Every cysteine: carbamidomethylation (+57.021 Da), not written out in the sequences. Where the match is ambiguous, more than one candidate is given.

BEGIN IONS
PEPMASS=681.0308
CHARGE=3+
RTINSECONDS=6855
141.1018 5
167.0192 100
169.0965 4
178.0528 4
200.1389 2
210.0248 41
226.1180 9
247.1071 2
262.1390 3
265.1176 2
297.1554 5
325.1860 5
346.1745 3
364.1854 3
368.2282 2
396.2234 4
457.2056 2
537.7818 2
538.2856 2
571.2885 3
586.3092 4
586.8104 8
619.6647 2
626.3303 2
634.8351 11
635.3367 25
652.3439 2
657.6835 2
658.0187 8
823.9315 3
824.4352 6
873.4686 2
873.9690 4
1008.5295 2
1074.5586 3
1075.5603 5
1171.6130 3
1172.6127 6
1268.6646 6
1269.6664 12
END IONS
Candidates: {"APQVYTIPPPKEQMAKDK": "highly likely"}
Elemental formula: C92H149N23O27S
Monoisotopic mass: 2040.0714 Da
Precursor error: -0.4 ppm
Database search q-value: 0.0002
Marked peaks: y2 = 262.1390, y9 = 1074.5586, y9^2 = 537.7818, y10 = 1171.6130, y10^2 = 586.3092, y11 = 1268.6646, y11^2 = 634.8351, b2 = 169.0965, b3 = 297.1554, b4 = 396.2234, a2 = 141.1018, a4 = 368.2282, y9^2 13C = 538.2856

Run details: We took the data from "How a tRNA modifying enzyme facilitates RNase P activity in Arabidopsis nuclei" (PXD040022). In terms of species, the sample is from Nicotiana benthamiana. Transient expression in N. benthamiana leaves; anti-HA and/or anti-FLAG immunoprecipitation; eluted proteins trypsin digested; nanoLC-ESI-MS/MS on Q Exactive Plus. Sample conditions: material: leaves; extract: immunoprecipitation. Proteins were cut into peptides with trypsin.